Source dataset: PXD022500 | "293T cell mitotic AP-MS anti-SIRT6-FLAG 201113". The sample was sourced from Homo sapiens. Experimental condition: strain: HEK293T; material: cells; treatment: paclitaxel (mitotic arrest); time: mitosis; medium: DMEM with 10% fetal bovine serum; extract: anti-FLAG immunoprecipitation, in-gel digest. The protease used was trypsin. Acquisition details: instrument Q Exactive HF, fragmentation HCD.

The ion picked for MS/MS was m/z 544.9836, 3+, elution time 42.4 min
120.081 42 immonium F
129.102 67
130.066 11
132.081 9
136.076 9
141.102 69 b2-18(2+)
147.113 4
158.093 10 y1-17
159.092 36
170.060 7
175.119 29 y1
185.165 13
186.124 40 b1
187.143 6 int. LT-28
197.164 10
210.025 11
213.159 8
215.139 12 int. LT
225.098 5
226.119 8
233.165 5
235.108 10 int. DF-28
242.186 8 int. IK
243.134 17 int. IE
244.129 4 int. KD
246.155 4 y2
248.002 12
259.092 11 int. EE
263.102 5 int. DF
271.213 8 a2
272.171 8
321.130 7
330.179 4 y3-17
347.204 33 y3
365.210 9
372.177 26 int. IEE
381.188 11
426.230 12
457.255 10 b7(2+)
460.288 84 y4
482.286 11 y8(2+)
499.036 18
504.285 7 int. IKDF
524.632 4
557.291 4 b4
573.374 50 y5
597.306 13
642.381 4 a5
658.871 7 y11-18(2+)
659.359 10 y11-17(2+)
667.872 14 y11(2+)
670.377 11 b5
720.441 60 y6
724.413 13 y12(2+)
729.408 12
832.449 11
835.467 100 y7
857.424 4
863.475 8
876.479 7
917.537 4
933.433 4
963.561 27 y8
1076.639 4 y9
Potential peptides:
  [Carbamidomethyl]-KIEEIKDFLLTAR: weak
  K[Carbamidomethyl]IEEIKDFLLTAR: weak
Localization is not certain.
Protein's organism: Homo sapiens